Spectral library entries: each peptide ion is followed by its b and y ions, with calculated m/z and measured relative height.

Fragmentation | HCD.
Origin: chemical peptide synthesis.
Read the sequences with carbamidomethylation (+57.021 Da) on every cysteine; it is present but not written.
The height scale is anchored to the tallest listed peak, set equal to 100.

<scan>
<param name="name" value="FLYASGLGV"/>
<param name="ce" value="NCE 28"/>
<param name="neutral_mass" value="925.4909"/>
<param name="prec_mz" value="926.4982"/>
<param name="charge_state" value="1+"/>
<mz_array>175.11 261.16 288.19 345.21 424.22 432.25 495.26 503.28 582.29 639.31 666.35 752.40 779.43 809.42</mz_array>
<intensity_array>14 83 18 13 100 50 41 35 23 97 31 60 2 22</intensity_array>
<ann>"y2" "b2" "y3" "y4" "b3" "y5" "b4" "y6" "b5" "b6" "y7" "b7" "y8" "b8"</ann>
</scan>

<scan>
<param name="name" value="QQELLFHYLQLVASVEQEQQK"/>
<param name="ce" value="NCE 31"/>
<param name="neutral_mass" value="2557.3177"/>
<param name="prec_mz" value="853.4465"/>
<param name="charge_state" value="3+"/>
<mz_array>147.11 257.12 275.17 386.17 403.23 448.73 499.25 523.76 530.27 532.27 586.81 650.84 660.33 707.38 756.91 789.37 888.44 896.46 900.47 975.47 1046.51 1059.53 1142.58 1145.58 1151.61 1172.61 1258.66 1300.67 1386.72 1413.75 1499.81</mz_array>
<intensity_array>11 13 7 7 10 3 3 2 5 16 9 41 22 21 6 52 25 4 3 66 100 3 6 39 7 13 20 11 8 4 6</intensity_array>
<ann>"y1" "b2" "y2" "b3" "y3" "b7++" "b4" "y9++" "b8++" "y4" "b9++" "b10++" "y5" "b11++" "b12++" "y6" "y7" "b7" "y15++" "y8" "y9" "b8" "b19++" "y10" "y19++" "b9" "y11" "b10" "y12" "b11" "y13"</ann>
</scan>

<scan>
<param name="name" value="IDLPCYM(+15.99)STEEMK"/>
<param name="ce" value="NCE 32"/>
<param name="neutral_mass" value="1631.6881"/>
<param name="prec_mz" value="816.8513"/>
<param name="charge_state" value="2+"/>
<mz_array>147.11 229.12 278.15 342.20 407.20 536.24 597.73 646.25 702.80 724.32 871.35 1034.42 1194.45 1291.50 1519.61</mz_array>
<intensity_array>14 43 18 4 7 7 7 100 11 19 13 26 25 41 3</intensity_array>
<ann>"y1" "b2" "y2" "b3" "y3" "y4" "y9++" "y10++" "y11++" "y6" "y7" "y8" "y9" "y10" "y12"</ann>
</scan>

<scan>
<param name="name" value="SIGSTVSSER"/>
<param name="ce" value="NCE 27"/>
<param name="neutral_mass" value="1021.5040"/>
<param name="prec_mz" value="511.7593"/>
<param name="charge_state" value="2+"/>
<mz_array>175.12 201.12 258.14 345.18 391.19 478.23 577.29 678.34 765.37 822.40</mz_array>
<intensity_array>3 19 5 2 2 12 9 10 9 100</intensity_array>
<ann>"y1" "b2" "b3" "b4" "y3" "y4" "y5" "y6" "y7" "y8"</ann>
</scan>